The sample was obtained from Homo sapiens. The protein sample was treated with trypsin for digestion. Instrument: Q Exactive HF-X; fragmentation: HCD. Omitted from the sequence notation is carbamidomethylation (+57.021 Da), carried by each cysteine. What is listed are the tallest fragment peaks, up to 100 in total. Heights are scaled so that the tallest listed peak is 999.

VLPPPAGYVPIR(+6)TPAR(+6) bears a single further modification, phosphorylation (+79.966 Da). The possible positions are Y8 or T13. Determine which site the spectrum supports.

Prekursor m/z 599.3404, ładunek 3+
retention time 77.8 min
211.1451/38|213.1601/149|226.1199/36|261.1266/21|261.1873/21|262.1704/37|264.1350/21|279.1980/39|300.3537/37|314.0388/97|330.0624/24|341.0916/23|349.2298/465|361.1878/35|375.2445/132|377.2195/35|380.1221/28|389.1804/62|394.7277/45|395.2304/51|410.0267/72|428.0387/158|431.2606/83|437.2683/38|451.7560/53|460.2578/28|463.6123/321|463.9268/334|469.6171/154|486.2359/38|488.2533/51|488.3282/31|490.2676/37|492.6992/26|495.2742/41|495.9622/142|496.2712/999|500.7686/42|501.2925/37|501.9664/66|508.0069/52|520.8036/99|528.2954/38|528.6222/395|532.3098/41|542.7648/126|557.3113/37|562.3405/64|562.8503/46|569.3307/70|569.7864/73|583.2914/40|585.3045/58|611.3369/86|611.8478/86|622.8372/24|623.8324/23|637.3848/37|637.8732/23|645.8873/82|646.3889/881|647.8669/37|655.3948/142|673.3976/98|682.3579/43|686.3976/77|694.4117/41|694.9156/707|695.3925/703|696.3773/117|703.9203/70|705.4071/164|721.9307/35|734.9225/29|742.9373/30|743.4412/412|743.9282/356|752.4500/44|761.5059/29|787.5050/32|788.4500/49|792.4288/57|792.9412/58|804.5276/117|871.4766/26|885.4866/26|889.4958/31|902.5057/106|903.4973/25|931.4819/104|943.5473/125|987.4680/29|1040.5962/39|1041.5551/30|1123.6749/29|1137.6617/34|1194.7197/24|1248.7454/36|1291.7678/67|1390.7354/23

The modification must be on T13, not on Y8, to fit y7 2+ at 451.7560, y8 2+ at 501.2925 and y7 at 902.5057. The modification lies on T13, hence VLPPPAGYVPIR(+6)T(ph)PAR(+6).

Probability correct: 99%
Identified fragments:
213.1601	b2
226.1199	int. PAG
349.2298	y3
389.1804	int. PAGY
451.7560	y7 2+
486.2359	int. PPAGY
488.2533	int. PAGYV
496.2712	y13 3+
501.2925	y8 2+
528.6222	y14 3+
562.3405	y10-H3PO4 2+
583.2914	int. PPPAGY
585.3045	int. PPAGYV
611.3369	y10 2+
646.3889	y12-H3PO4 2+
694.9156	y13-H3PO4 2+
743.4412	y14-H3PO4 2+
792.4288	y14 2+
804.5276	y7-H3PO4
885.4866	y7-NH3
902.5057	y7
1123.6749	y10-H3PO4
1194.7197	y11-H3PO4
1248.7454	b12-H2O
1291.7678	y12-H3PO4